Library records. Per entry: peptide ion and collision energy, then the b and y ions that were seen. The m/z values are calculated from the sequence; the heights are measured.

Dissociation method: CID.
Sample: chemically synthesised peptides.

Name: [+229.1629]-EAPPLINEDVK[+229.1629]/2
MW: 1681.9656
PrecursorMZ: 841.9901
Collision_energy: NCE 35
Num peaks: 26
359.213 410 b1
376.276 160 y1
417.232 10 y5++
430.250 500 b2
473.774 20 y6++
475.344 689 y2
527.303 130 b3
530.316 20 y7++
578.842 50 y8++
590.371 220 y3
624.355 30 b4
627.369 859 y9++
662.887 80 y10++
719.414 160 y4
737.440 230 b5
833.457 240 y5
850.524 150 b6
946.541 190 y6
964.567 100 b7
1059.625 80 y7
1093.609 120 b8
1156.677 230 y8
1208.636 609 b9
1253.730 999 y9
1307.704 100 b10
1324.767 240 y10

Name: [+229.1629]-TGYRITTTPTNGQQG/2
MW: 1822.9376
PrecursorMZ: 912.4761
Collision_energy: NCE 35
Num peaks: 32
331.218 40 b1
388.239 20 b2
389.178 20 y4
503.221 20 y5
511.795 10 b7++
551.303 30 b3
562.319 30 b8++
604.269 20 y6
610.845 20 b9++
661.369 90 b10++
701.321 519 y7
707.404 100 b4
718.860 310 y13++
746.901 160 b12++
747.371 80 y14++
802.369 250 y8
810.931 999 b13++
820.488 110 b5
874.960 689 b14++
903.417 140 y9
921.536 70 b6
1004.464 90 y10
1022.583 130 b7
1117.548 10 y11
1123.631 659 b8
1273.650 40 y12
1321.731 70 b10
1435.774 80 b11
1436.713 60 y13
1492.796 70 b12
1493.734 140 y14
1620.854 80 b13

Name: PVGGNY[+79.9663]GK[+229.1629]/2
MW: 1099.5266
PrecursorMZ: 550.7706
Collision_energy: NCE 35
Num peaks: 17
197.128 130 b2
254.150 110 b3
311.171 70 b4
376.276 180 y1
395.689 220 y4++
424.199 110 y5++
425.214 90 b5
433.297 739 y2
452.710 939 y6++
502.244 569 y7++
668.244 140 b6
676.327 350 y3
725.265 20 b7
790.370 220 y4
847.391 290 y5
904.413 999 y6
1003.481 20 y7

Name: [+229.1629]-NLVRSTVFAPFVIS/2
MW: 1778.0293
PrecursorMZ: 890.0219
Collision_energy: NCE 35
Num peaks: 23
344.213 70 b1
457.297 40 b2
500.311 30 b7++
562.324 70 y5
573.845 40 b8++
609.364 140 b9++
633.361 40 y6
657.890 100 b10++
661.877 20 y12++
712.467 40 b4
718.419 20 y13++
731.424 420 b11++
780.959 999 b12++
799.499 20 b5
837.501 789 b13++
879.497 10 y8
999.615 60 b7
1067.577 20 y10
1146.683 80 b8
1217.720 230 b9
1435.831 40 y13
1461.842 20 b11
1560.910 10 b12

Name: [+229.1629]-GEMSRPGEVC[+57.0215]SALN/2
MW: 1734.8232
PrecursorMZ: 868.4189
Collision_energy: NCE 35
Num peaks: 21
416.234 70 b2
472.745 20 b7++
537.266 90 b8++
547.275 40 b3
564.245 10 y5
586.800 20 b9++
634.307 20 b4
666.816 80 b10++
710.332 190 b11++
745.850 709 b12++
790.408 130 b5
792.356 20 y7
802.392 999 b13++
849.377 10 y8
946.430 60 y9
1073.525 70 b8
1102.531 10 y10
1172.593 50 b9
1189.563 20 y11
1320.604 50 y12
1490.693 40 b12

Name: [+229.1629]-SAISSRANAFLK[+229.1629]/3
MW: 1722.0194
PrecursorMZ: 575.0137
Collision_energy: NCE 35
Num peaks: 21
317.202 166 b1
376.276 999 y1
388.239 208 b2
416.248 375 b6++
451.766 42 b7++
489.360 999 y2
501.323 500 b3
508.788 250 b8++
524.827 42 y7++
544.307 208 b9++
588.355 208 b4
611.859 125 y9++
617.841 458 b10++
636.428 749 y3
668.401 375 y10++
674.383 458 b11++
675.387 375 b5
703.919 708 y11++
707.465 333 y4
821.508 166 y5
892.545 250 y6

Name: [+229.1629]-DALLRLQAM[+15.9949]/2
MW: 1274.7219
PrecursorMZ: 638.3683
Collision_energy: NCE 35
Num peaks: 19
237.090 100 y2
317.671 20 y5++
345.197 539 b1
365.149 20 y3
399.755 220 b5++
416.234 170 b2
456.297 50 b6++
478.233 100 y4
520.327 549 b7++
529.318 380 b3
555.845 999 b8++
642.402 130 b4
747.418 160 y6
798.503 80 b5
860.502 130 y7
911.588 60 b6
931.539 470 y8
1039.646 80 b7
1110.683 60 b8

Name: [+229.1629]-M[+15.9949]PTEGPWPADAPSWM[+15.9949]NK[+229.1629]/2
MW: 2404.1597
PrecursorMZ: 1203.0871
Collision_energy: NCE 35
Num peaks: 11
704.349 187 b4
1007.518 250 y6
1014.988 749 y16++
1044.502 187 b7
1078.555 999 y7
1264.619 375 y9
1327.619 562 b10
1361.672 375 y10
1398.656 125 b11
1644.804 62 y12
1701.826 187 y13

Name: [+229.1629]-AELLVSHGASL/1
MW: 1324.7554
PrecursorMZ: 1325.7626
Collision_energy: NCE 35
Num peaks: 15
430.250 160 b2
484.251 20 y5
543.334 320 b3
571.283 50 y6
656.418 669 b4
670.352 30 y7
755.486 999 b5
783.436 50 y8
842.518 579 b6
896.520 80 y9
979.577 280 b7
1025.563 60 y10
1036.599 380 b8
1107.636 689 b9
1194.668 310 b10

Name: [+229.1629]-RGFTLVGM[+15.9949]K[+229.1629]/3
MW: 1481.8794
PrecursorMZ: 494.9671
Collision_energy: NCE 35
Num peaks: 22
193.639 20 b1++
222.150 10 b2++
262.159 40 y2++
290.670 60 y3++
295.684 10 b3++
340.204 40 y4++
346.208 120 b4++
376.276 260 y1
386.271 20 b1
402.750 440 b5++
443.293 20 b2
452.284 999 b6++
480.795 390 b7++
523.311 90 y2
554.313 100 b8++
580.333 480 y3
679.401 80 y4
691.409 40 b4
792.485 20 y5
804.493 190 b5
903.561 70 b6
960.583 20 b7